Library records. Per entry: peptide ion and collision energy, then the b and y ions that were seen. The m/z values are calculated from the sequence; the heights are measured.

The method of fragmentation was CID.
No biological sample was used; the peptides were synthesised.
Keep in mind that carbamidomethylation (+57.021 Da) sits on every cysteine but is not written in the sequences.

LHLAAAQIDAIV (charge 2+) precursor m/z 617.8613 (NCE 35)
1121.631 / 0.01 [y11]
1117.636 / 0.02 [b11]
1004.552 / 0.37 [b10]
984.572 / 0.01 [y10]
933.515 / 0.05 [b9]
871.488 / 0.01 [y9]
818.488 / 0.06 [b8]
800.451 / 0.01 [y8]
729.414 / 0.01 [y7]
705.404 / 0.05 [b7]
658.377 / 0.02 [y6]
577.346 / 0.03 [b6]
559.322 / 1.00 [b11++]
530.318 / 0.02 [y5]
506.309 / 0.02 [b5]
502.780 / 0.54 [b10++]
467.261 / 0.07 [b9++]
435.271 / 0.01 [b4]
417.234 / 0.01 [y4]
409.748 / 0.01 [b8++]
364.234 / 0.01 [b3]
353.206 / 0.01 [b7++]
302.207 / 0.01 [y3]
251.150 / 0.01 [b2]
231.170 / 0.03 [y2]

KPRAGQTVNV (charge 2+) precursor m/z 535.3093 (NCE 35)
952.532 / 0.01 [b9]
941.516 / 0.09 [y9]
844.464 / 0.02 [y8]
838.489 / 0.25 [b8]
739.421 / 0.03 [b7]
688.362 / 0.01 [y7]
638.373 / 0.04 [b6]
617.325 / 0.01 [y6]
560.304 / 0.01 [y5]
476.770 / 1.00 [b9++]
471.262 / 0.13 [y9++]
453.293 / 0.02 [b4]
432.245 / 0.02 [y4]
419.748 / 0.32 [b8++]
382.256 / 0.02 [b3]
370.214 / 0.02 [b7++]
331.198 / 0.02 [y3]
319.690 / 0.01 [b6++]
232.129 / 0.14 [y2]
226.155 / 0.02 [b2]

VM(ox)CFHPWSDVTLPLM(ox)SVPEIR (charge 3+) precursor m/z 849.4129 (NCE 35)
1699.797 / 0.01 [b14]
1586.713 / 0.01 [b13]
1489.660 / 0.40 [b12]
1376.576 / 0.04 [b11]
1275.529 / 0.05 [b10]
1271.703 / 0.03 [y11]
1186.560 / 0.13 [b20++]
1176.460 / 0.02 [b9]
1170.655 / 0.04 [y10]
1150.564 / 0.02 [y19++]
1130.018 / 0.02 [b19++]
1070.548 / 0.01 [y18++]
1065.496 / 0.03 [b18++]
1061.433 / 0.01 [b8]
1057.571 / 1.00 [y9]
1016.970 / 0.57 [b17++]
997.014 / 0.01 [y17++]
974.401 / 0.01 [b7]
967.436 / 0.12 [b16++]
960.518 / 0.06 [y8]
928.485 / 0.03 [y16++]
923.920 / 0.14 [b15++]
793.860 / 0.05 [b13++]
788.322 / 0.01 [b6]
745.334 / 0.51 [b12++]
743.403 / 0.01 [y13++]
700.399 / 0.21 [y6]
691.269 / 0.03 [b5]
688.792 / 0.16 [b11++]
685.889 / 0.03 [y12++]
638.268 / 0.04 [b10++]
636.355 / 0.03 [y11++]
613.367 / 0.11 [y5]
588.734 / 0.04 [b9++]
585.831 / 0.14 [y10++]
554.210 / 0.01 [b4]
531.220 / 0.01 [b8++]
529.289 / 0.81 [y9++]
514.298 / 0.80 [y4]
487.704 / 0.01 [b7++]
480.763 / 0.01 [y8++]
424.221 / 0.01 [y7++]
417.246 / 0.01 [y3]
407.142 / 0.01 [b3]
307.187 / 0.01 [y5++]
288.203 / 0.11 [y2]
247.111 / 0.01 [b2]

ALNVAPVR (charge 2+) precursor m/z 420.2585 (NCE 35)
768.473 / 0.01 [y7]
665.398 / 0.01 [b7]
655.389 / 0.57 [y6]
566.330 / 0.01 [b6]
541.346 / 0.23 [y5]
469.277 / 0.23 [b5]
442.277 / 1.00 [y4]
398.240 / 0.61 [b4]
384.740 / 0.03 [y7++]
371.240 / 0.37 [y3]
328.198 / 0.35 [y6++]
299.171 / 0.18 [b3]
274.187 / 0.01 [y2]
271.176 / 0.01 [y5++]
185.128 / 0.17 [b2]
175.119 / 0.01 [y1]

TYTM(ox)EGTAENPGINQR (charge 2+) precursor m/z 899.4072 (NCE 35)
1623.696 / 0.02 [b15]
1533.696 / 0.01 [y14]
1495.637 / 0.03 [b14]
1432.649 / 0.01 [y13]
1381.594 / 0.18 [b13]
1285.613 / 0.06 [y12]
1268.510 / 0.02 [b12]
1211.489 / 0.02 [b11]
1156.571 / 0.16 [y11]
1114.436 / 0.41 [b10]
1099.549 / 0.06 [y10]
1000.393 / 0.15 [b9]
998.501 / 0.17 [y9]
927.464 / 0.23 [y8]
871.350 / 0.08 [b8]
848.883 / 0.01 [y15++]
800.313 / 0.05 [b7]
798.422 / 0.46 [y7]
767.352 / 0.23 [y14++]
716.828 / 0.05 [y13++]
699.265 / 0.02 [b6]
684.379 / 1.00 [y6]
643.310 / 0.01 [y12++]
642.244 / 0.05 [b5]
587.326 / 0.04 [y5]
550.278 / 0.01 [y10++]
530.305 / 0.03 [y4]
513.201 / 0.02 [b4]
417.220 / 0.20 [y3]
366.166 / 0.01 [b3]
303.178 / 0.02 [y2]

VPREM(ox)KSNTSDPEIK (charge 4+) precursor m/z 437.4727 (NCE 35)
1059.525 / 0.01 [b9]
903.442 / 0.01 [y8]
824.404 / 0.01 [y14++]
789.399 / 0.01 [y7]
757.403 / 0.01 [b6]
744.343 / 0.02 [b13++]
688.351 / 0.03 [y6]
679.822 / 0.02 [b12++]
633.306 / 0.01 [y11++]
631.296 / 0.15 [b11++]
629.308 / 0.01 [b5]
601.319 / 0.16 [y5]
573.782 / 0.02 [b10++]
559.788 / 0.01 [y10++]
549.938 / 1.00 [y14+++]
534.259 / 0.02 [b14+++]
530.266 / 0.04 [b9++]
517.587 / 0.03 [y13+++]
496.565 / 0.04 [b13+++]
495.741 / 0.01 [y9++]
486.292 / 0.36 [y4]
482.272 / 0.01 [b4]
479.742 / 0.01 [b8++]
453.550 / 0.01 [b12+++]
422.721 / 0.01 [b7++]
421.200 / 0.69 [b11+++]
395.203 / 0.01 [y7++]
389.239 / 0.01 [y3]
382.857 / 0.10 [b10+++]
373.528 / 0.06 [y10+++]
353.847 / 0.02 [b9+++]
353.230 / 0.01 [b3]
344.679 / 0.02 [y6++]
320.164 / 0.01 [b8+++]
315.157 / 0.01 [b5++]
301.163 / 0.02 [y5++]
282.150 / 0.01 [b7+++]
260.197 / 0.09 [y2]
243.650 / 0.13 [y4++]
241.640 / 0.01 [b4++]
197.128 / 0.01 [b2]
195.123 / 0.01 [y3++]
147.113 / 0.01 [y1]